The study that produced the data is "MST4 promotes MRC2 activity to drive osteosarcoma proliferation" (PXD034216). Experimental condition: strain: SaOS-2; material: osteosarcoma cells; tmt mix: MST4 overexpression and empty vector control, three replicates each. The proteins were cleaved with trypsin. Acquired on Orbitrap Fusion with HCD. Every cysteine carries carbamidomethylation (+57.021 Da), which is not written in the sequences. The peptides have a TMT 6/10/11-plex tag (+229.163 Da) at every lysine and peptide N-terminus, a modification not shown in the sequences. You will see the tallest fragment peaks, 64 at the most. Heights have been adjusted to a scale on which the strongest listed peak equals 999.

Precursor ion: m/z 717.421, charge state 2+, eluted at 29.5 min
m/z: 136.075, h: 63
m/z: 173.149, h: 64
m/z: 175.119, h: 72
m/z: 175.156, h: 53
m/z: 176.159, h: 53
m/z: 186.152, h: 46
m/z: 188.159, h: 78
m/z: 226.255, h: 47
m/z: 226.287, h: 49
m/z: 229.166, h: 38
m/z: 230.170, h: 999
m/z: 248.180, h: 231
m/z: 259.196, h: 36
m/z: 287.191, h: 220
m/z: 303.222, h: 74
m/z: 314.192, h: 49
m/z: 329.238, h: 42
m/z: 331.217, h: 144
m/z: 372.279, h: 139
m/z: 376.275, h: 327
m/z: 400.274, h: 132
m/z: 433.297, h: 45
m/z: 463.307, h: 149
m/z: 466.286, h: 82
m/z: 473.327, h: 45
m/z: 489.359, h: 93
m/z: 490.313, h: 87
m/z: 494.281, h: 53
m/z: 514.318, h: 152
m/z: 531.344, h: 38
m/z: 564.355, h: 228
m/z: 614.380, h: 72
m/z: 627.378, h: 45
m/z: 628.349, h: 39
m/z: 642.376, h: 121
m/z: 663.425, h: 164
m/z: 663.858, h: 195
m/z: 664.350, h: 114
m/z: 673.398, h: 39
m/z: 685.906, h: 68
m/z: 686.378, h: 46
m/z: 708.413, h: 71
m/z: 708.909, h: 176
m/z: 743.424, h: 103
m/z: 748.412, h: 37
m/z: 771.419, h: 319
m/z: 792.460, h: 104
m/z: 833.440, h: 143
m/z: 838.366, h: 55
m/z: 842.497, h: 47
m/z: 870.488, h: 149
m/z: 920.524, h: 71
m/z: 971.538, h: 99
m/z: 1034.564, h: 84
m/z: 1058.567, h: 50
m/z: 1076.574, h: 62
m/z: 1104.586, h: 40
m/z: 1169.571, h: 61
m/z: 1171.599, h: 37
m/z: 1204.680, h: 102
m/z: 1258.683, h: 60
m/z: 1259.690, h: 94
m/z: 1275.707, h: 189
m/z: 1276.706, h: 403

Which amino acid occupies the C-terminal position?
It is lysine (K).

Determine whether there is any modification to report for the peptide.
Modifications to report: none.

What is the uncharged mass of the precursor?
1432.827 Da [(m/z − 1.00728) × 2].

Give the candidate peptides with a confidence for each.
1. GLNQEVTSK: high

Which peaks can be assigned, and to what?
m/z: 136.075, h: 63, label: unassigned
m/z: 173.149, h: 64, label: unassigned
m/z: 175.119, h: 72, label: unassigned
m/z: 175.156, h: 53, label: unassigned
m/z: 176.159, h: 53, label: unassigned
m/z: 186.152, h: 46, label: unassigned
m/z: 188.159, h: 78, label: unassigned
m/z: 226.255, h: 47, label: unassigned
m/z: 226.287, h: 49, label: unassigned
m/z: 229.166, h: 38, label: unassigned
m/z: 230.170, h: 999, label: whole tag
m/z: 248.180, h: 231, label: unassigned
m/z: 259.196, h: 36, label: a(1)
m/z: 287.191, h: 220, label: b(1)
m/z: 303.222, h: 74, label: unassigned
m/z: 314.192, h: 49, label: unassigned
m/z: 329.238, h: 42, label: unassigned
m/z: 331.217, h: 144, label: unassigned
m/z: 372.279, h: 139, label: a(2)
m/z: 376.275, h: 327, label: y(1)
m/z: 400.274, h: 132, label: b(2)
m/z: 433.297, h: 45, label: unassigned
m/z: 463.307, h: 149, label: y(2)
m/z: 466.286, h: 82, label: unassigned
m/z: 473.327, h: 45, label: unassigned
m/z: 489.359, h: 93, label: unassigned
m/z: 490.313, h: 87, label: unassigned
m/z: 494.281, h: 53, label: unassigned
m/z: 514.318, h: 152, label: b(3)
m/z: 531.344, h: 38, label: unassigned
m/z: 564.355, h: 228, label: y(3)
m/z: 614.380, h: 72, label: a(4)
m/z: 627.378, h: 45, label: unassigned
m/z: 628.349, h: 39, label: unassigned
m/z: 642.376, h: 121, label: b(4)
m/z: 663.425, h: 164, label: y(4)
m/z: 663.858, h: 195, label: unassigned
m/z: 664.350, h: 114, label: unassigned
m/z: 673.398, h: 39, label: unassigned
m/z: 685.906, h: 68, label: unassigned
m/z: 686.378, h: 46, label: unassigned
m/z: 708.413, h: 71, label: precursor-H2O^2
m/z: 708.909, h: 176, label: precursor-NH3^2
m/z: 743.424, h: 103, label: a(5)
m/z: 748.412, h: 37, label: unassigned
m/z: 771.419, h: 319, label: b(5)
m/z: 792.460, h: 104, label: y(5)
m/z: 833.440, h: 143, label: unassigned
m/z: 838.366, h: 55, label: unassigned
m/z: 842.497, h: 47, label: a(6)
m/z: 870.488, h: 149, label: b(6)
m/z: 920.524, h: 71, label: y(6)
m/z: 971.538, h: 99, label: b(7)
m/z: 1034.564, h: 84, label: y(7)
m/z: 1058.567, h: 50, label: b(8)
m/z: 1076.574, h: 62, label: unassigned
m/z: 1104.586, h: 40, label: unassigned
m/z: 1169.571, h: 61, label: unassigned
m/z: 1171.599, h: 37, label: unassigned
m/z: 1204.680, h: 102, label: unassigned
m/z: 1258.683, h: 60, label: unassigned
m/z: 1259.690, h: 94, label: unassigned
m/z: 1275.707, h: 189, label: unassigned
m/z: 1276.706, h: 403, label: unassigned

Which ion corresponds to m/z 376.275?
m/z 376.275 is y(1): the last residue (K), charge 1+.

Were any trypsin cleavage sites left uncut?
None were missed.